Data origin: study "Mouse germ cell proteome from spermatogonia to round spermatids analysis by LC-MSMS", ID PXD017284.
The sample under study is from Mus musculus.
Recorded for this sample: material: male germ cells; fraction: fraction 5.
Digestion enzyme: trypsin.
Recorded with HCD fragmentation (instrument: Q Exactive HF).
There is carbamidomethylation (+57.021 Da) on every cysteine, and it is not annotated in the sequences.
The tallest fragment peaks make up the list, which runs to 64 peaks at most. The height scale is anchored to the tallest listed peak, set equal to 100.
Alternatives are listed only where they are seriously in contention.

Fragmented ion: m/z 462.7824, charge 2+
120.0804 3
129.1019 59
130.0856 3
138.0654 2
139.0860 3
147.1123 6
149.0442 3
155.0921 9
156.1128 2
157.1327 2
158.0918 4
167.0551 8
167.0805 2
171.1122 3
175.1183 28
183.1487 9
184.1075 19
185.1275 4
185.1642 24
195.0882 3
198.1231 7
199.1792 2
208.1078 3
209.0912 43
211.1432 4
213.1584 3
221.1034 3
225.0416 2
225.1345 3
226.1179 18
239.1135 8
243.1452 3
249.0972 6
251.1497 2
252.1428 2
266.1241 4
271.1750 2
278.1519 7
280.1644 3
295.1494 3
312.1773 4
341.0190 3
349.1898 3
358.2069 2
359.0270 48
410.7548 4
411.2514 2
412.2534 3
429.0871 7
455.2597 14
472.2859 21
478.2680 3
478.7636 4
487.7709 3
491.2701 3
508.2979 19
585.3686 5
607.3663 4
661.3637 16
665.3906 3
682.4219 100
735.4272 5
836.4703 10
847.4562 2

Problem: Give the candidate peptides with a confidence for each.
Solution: NKPIPSLR, 0.99

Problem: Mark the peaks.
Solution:
- y1, 175.1183
- y4, 472.2859
- y5, 585.3686
- y6, 682.4219
- b2, 243.1452
- y1-NH3, 158.0918
- y2-NH3, 271.1750
- y3-NH3, 358.2069
- y4-NH3, 455.2597
- y6-NH3, 665.3906
- b2-H2O, 225.1345
- b2-NH3, 226.1179

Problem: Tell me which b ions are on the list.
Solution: b2.

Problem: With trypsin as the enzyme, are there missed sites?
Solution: There are none.